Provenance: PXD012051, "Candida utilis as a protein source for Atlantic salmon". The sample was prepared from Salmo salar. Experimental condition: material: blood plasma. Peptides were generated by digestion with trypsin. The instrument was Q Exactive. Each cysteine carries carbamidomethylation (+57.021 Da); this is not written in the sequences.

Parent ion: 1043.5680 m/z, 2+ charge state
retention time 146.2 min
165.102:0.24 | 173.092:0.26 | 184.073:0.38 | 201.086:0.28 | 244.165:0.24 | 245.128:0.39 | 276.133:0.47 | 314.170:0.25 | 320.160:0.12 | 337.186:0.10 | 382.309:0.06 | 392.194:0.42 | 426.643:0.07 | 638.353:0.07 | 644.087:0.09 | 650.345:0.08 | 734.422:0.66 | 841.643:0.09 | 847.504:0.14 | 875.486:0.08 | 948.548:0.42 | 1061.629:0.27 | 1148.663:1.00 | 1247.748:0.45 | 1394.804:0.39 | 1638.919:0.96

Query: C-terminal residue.
Arginine, R.

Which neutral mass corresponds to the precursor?
Using (m/z − 1.00728) × 2, the mass is 2085.121 Da.

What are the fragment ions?
b2	173.092
PF internal	245.128
FQ internal	276.133
b3	320.160
PFF internal	392.194
y6	734.422
y7	847.504
y15-NH3²⁺	875.486
y8	948.548
y9	1061.629
y10	1148.663
y11	1247.748
y12	1394.804
y14	1638.919

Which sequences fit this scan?
TAFQPFFVSLTLPYSVIR
Reliability: high
Alternatives: n/a

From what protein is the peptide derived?
Alpha-2-macroglobulin (LOC106580937, A0ABM3DLD8), residues 814 to 831; the same sequence is also encoded elsewhere (other genes: 2).

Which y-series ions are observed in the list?
y6, y7, y8, y9, y10, y11, y12 and y14.